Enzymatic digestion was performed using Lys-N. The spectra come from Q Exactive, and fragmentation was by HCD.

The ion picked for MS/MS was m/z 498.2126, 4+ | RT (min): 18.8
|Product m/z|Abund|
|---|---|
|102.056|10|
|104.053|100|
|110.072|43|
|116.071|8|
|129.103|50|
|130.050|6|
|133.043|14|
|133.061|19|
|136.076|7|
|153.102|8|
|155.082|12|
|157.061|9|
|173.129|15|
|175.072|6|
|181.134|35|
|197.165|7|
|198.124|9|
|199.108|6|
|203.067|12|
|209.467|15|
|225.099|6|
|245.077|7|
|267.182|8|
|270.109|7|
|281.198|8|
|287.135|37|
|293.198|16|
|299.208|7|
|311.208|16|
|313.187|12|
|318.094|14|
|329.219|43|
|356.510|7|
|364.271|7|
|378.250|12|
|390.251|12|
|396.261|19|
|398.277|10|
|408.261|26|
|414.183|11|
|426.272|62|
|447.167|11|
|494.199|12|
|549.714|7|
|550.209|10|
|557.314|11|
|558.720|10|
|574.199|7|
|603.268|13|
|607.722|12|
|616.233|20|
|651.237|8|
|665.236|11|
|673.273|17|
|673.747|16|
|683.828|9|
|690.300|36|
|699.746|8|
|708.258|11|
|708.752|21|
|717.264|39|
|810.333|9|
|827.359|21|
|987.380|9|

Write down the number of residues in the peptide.
It contains 17 residues.

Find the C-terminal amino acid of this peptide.
Asparagine, N.

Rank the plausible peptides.
KSIPMSDDEC(+57.02)HSRC(+57.02)PGN (confident)

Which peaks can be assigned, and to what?
102.056 is immonium E | 104.053 is immonium M | 110.072 is immonium H | 133.043 is immonium C(cam) | 133.061 is y1 | 155.082 is internal PG | 175.072 is internal SD-CO | 198.124 is b2-H2O | 199.108 is b2-NH3 | 203.067 is internal SD | 225.099 is internal HS | 245.077 is internal DE | 270.109 is y3-NH3 | 287.135 is y3 | 311.208 is b3-H2O | 318.094 is internal SDD | 329.219 is b3 | 398.277 is a4 | 408.261 is b4-H2O | 414.183 is y7²⁺ | 426.272 is b4 | 447.167 is y4 | 494.199 is y8²⁺ | 549.714 is y9-H2O²⁺ | 550.209 is y9-NH3²⁺ | 557.314 is b5 | 558.720 is y9²⁺ | 603.268 is y5 | 607.722 is y10-NH3²⁺ | 616.233 is y10²⁺ | 665.236 is y11-NH3²⁺ | 673.273 is y6-NH3 | 673.747 is y11²⁺ | 690.300 is y6 | 708.258 is y12-H2O²⁺ | 708.752 is y12-NH3²⁺ | 717.264 is y12²⁺ | 810.333 is y7-NH3 | 827.359 is y7

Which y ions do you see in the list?
y1, y3, y4, y5, y6, y7, y8, y9, y10, y11 and y12.

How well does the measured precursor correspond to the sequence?
+3.7 ppm, based on a calculated m/z of 498.2107.

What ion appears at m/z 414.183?
At m/z 414.183 the ion is y7²⁺, which denotes the last 7 residues (HSRCPGN), charge 2+.

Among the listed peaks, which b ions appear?
b3, b4 and b5.